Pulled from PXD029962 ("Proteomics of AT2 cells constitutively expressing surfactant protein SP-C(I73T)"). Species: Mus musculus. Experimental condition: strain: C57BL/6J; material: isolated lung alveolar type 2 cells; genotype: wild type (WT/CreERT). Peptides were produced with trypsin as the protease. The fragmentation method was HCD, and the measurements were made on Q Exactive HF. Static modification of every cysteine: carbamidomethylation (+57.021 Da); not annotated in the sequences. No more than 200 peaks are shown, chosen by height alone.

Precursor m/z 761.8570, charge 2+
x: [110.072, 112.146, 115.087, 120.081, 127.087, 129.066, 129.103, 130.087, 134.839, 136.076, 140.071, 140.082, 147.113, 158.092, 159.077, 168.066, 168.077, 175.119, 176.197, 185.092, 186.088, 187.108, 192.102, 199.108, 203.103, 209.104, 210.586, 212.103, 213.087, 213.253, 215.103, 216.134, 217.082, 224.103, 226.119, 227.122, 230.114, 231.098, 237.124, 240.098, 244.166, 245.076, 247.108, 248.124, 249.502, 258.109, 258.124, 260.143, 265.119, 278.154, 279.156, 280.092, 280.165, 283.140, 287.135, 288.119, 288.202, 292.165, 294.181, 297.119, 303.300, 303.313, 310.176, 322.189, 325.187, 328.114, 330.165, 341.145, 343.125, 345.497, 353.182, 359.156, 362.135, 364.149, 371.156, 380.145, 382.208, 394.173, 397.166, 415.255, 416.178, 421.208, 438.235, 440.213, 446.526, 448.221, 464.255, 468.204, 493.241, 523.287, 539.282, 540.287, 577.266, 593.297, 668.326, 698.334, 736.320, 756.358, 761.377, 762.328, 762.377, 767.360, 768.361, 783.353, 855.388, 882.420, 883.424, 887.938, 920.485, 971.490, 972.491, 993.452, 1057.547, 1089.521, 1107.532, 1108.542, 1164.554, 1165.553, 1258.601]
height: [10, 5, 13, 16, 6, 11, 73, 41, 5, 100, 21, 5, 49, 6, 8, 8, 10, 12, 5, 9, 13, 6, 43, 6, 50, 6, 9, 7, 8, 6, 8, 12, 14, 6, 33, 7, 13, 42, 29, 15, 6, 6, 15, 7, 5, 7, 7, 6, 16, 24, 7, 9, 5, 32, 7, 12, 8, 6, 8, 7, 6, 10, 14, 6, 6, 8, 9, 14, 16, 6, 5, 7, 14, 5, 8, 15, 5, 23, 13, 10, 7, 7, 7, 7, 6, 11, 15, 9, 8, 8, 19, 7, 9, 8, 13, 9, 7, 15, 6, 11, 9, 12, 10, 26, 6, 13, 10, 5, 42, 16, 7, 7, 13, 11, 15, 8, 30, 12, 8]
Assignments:
147.11	y1
278.15	y2
464.26	y4
593.30	y5
756.36	y6
971.49	y8
1258.60	y11
265.12	b2
380.15	b3
767.36	b7
129.10	y1-H2O
130.09	y1-NH3
260.14	y2-H2O
247.11	b2-H2O
362.14	b3-H2O
237.12	a2
288.12	internal-TDA
421.21	internal-KYE
136.08	imm. Y
279.16	y2 isotope
768.36	b7 isotope
972.49	y8 isotope
Proposed peptide: YTDATSKYESVMK
Chance of being right: 90%
Could also be: nothing close
Chemical formula: C66H103N15O24S
Calculated monoisotopic mass: 1521.7021 Da
Cleavages seen: 8 of 12
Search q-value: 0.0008
Order taken from the database: Y1-T2, A4-T5, S6-K7, S10-V11